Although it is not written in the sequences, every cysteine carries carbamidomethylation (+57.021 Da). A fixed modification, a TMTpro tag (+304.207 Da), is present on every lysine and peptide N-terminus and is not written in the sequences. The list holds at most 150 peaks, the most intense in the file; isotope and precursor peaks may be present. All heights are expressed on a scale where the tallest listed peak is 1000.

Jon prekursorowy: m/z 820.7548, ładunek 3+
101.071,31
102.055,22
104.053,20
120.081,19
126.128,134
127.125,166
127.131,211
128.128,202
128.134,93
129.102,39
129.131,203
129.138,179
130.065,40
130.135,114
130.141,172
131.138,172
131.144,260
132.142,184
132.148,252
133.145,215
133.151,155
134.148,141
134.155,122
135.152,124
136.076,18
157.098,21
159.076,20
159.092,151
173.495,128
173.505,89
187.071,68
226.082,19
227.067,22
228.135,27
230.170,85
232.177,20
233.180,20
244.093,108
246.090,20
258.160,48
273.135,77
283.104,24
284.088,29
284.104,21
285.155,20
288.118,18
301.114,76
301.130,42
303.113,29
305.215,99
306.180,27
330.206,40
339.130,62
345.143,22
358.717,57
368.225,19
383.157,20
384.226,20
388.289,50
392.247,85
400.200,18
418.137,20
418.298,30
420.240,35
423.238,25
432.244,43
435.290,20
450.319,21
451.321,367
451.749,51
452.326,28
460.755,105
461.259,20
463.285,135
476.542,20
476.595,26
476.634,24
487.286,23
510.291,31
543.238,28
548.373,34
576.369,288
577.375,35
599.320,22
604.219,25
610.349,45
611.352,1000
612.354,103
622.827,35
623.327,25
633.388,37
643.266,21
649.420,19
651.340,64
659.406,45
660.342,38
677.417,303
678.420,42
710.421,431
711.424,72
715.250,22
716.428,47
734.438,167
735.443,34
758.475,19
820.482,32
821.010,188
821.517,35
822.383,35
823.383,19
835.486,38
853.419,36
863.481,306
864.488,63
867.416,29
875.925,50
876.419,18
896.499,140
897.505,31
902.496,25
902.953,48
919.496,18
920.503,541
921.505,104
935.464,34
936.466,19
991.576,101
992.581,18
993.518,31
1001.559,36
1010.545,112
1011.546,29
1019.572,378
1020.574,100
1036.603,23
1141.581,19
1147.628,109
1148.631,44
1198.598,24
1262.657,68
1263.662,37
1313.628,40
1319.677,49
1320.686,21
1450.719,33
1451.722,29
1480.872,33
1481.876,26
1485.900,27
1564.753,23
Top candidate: SALTGEGVQDGMNWVCK
Confidence: 99%
Competing matches: nothing close
Modified residues: only the fixed ones; Elemental formula: C93[13C]14H172N24[15N]4O33S2; Calculated mass: 2459.2434 Da; Intensity explained: 81%; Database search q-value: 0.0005; From protein: ADP-ribosylation factor-like protein 3 (Arl3, Q9WUL7); Species: Mus musculus; Neutral mass: 2459.243 Da; Stretches of unproven order: none
Labelled peaks:
immonium Q	101.07
immonium E	102.06
immonium M	104.05
tag reporter	126.13
tag reporter	127.13
tag reporter	127.13
tag reporter	128.13
tag reporter	128.13
internal GV-CO	129.10
tag reporter	129.13
tag reporter	129.14
tag reporter	130.14
tag reporter	130.14
tag reporter	131.14
tag reporter	131.14
tag reporter	132.14
tag reporter	132.15
tag reporter	133.15
tag reporter	133.15
tag reporter	134.15
tag reporter	134.16
tag reporter	135.15
internal GV	157.10
internal TG	159.08
immonium W	159.09
internal GE	187.07
internal VQ	228.14
internal QD	244.09
internal MN	246.09
internal NW-CO	273.14
internal GVQ	285.16
internal TGE	288.12
internal QDG	301.11
internal NW	301.13
internal GMN	303.11
tag ion	305.22
y2(2+)	306.18
internal TGEG	345.14
b1	392.25
internal NWV	400.20
internal DGMN	418.14
a2	435.29
y1	451.32
y1 M+1	452.33
b2	463.29
a3	548.37
b3	576.37
b3 M+1	577.38
y2	611.35
y2 M+1	612.35
a4	649.42
b4-H2O	659.41
b4	677.42
b4 M+1	678.42
y3	710.42
y3 M+1	711.42
b5-H2O	716.43
b5	734.44
b5 M+1	735.44
a6	835.49
b6	863.48
b6 M+1	864.49
y4	896.50
y4 M+1	897.51
b7-H2O	902.50
b7	920.50
b7 M+1	921.51
a8	991.58
a8 M+1	992.58
y5-NH3	993.52
b8-H2O	1001.56
y5	1010.55
y5 M+1	1011.55
b8	1019.57
b8 M+1	1020.57
y6	1141.58
b9	1147.63
b9 M+1	1148.63
y7	1198.60
b10	1262.66
b10 M+1	1263.66
y8	1313.63
b11	1319.68
b11 M+1	1320.69
b12	1450.72
b12 M+1	1451.72
b13	1564.75

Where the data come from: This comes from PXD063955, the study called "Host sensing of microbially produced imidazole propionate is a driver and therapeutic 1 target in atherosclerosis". The sample was taken from Mus musculus. Digestion: trypsin. Which instrument and fragmentation? Orbitrap Fusion and HCD.